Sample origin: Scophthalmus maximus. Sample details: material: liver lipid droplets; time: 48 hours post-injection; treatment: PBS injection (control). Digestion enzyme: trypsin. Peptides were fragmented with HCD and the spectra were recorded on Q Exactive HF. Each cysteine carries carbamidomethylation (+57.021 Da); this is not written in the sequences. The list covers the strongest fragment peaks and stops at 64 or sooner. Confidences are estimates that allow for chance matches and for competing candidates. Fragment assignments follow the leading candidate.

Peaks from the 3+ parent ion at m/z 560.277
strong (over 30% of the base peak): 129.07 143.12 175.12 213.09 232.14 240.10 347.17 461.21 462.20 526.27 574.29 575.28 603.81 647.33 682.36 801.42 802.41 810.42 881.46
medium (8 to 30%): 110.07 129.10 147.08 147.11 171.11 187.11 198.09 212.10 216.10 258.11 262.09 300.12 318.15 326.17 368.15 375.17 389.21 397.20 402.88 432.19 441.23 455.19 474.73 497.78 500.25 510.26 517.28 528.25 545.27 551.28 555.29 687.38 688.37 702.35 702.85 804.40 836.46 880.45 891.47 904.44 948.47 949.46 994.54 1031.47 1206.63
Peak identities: y1 +R at 175.12, y3 +VD at 389.21, y4 +H at 526.27, y6 +GV at 682.36, y7 +Q at 810.42, y8 +A at 881.46, y8^2+ at 441.23, y9 +I at 994.54, y9^2+ at 497.78, y10^2+ +D at 555.29, y11 +P at 1206.63, y11^2+ at 603.81, y12^2+ +S at 647.33, b2 +EQ at 258.11, y7-NH3^2+ at 397.20, y13-H2O^2+ at 702.35, y13-NH3^2+ at 702.85, b2-H2O at 240.10, b3-H2O at 368.15, b4-H2O at 455.19, SPD internal at 300.12, PDI internal at 326.17, immonium H at 110.07
First choice: EQQSPDIAQGVHVDR (prob. 99%)
Modified residues: none; Theoretical neutral mass: 1677.8071 Da; Bonds covered: 11 of 14; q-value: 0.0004; Termini: one end was not made by the enzyme